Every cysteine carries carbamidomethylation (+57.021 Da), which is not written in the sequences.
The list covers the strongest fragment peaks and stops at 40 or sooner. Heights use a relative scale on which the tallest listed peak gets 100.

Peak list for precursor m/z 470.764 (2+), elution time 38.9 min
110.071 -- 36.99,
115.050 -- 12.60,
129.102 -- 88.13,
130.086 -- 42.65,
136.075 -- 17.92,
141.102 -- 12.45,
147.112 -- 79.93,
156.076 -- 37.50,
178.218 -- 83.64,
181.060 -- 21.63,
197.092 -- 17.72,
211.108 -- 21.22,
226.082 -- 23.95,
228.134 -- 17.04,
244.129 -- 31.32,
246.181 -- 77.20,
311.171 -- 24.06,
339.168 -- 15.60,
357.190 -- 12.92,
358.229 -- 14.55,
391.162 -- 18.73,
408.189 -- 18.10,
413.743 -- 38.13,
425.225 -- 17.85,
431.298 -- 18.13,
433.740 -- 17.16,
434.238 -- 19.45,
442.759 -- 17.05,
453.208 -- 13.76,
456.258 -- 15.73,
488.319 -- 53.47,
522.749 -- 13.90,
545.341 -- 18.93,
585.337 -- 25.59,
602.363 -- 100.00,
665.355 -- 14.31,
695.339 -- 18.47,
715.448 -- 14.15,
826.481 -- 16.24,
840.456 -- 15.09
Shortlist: {"(-17.03)-QNLNK(+114.04)VK": "high"}
Modified residues: cyclisation to pyroglutamate on the N-terminus and a diglycine remnant of ubiquitin on K5
Calculated monoisotopic mass: 939.5138 Da
Bond coverage: 5 of 6
Residues the ladder does not order: Q1-N2
Fragment ions:
mz,ion
147.112,y1
246.181,y2
488.319,y3
602.363,y4
715.448,y5
358.229,y5++
226.082,b2
339.168,b3
453.208,b4
695.339,b5
129.102,y1-H2O
130.086,y1-NH3
585.337,y4-NH3
311.171,a3
228.134,int NL
357.190,int NK(+114.04)
456.258,int NK(+114.04)V

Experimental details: Sample: Homo sapiens. Sample details: strain: HEK293T; material: cells; genotype: mysterin wild type overexpression; extract: K-ε-GG ubiquitin remnant peptide enrichment. enzyme=trypsin. MS2 spectra: HCD, acquired on Orbitrap Fusion Lumos.